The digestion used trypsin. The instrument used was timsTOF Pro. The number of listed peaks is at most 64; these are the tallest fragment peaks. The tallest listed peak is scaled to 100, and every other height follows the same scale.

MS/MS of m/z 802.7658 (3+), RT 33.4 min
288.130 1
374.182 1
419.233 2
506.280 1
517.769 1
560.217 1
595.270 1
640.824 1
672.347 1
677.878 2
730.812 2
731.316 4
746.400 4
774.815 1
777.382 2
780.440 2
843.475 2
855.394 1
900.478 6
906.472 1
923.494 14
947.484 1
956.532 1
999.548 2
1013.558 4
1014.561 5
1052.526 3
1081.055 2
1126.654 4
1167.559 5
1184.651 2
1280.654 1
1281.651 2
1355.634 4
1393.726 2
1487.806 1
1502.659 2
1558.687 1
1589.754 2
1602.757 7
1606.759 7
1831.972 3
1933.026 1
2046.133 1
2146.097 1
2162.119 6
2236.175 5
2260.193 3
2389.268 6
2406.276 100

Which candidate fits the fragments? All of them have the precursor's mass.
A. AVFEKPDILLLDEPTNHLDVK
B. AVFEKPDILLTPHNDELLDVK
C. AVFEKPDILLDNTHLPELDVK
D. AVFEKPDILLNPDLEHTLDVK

Option A: AVFEKPDILLLDEPTNHLDVK. Counting the matched b and y ions gives 15 for A, 11 for B, 11 for C and 11 for D.

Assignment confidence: 99%
Explained peaks: y9-18^2+ = 517.77, y11^2+ = 640.82, b12^2+ = 677.88, b8 = 900.48, y8-17 = 906.47, y8 = 923.49, b9 = 1013.56, b18-18^2+ = 1014.56, y9 = 1052.53, b19^2+ = 1081.06, b10 = 1126.65, y10 = 1167.56, y11 = 1280.65, y11 iso1 = 1281.65, y12 = 1393.73, y16 = 1831.97, b17 = 1933.03, y19 = 2236.18, b20 = 2260.19, precursor = 2406.28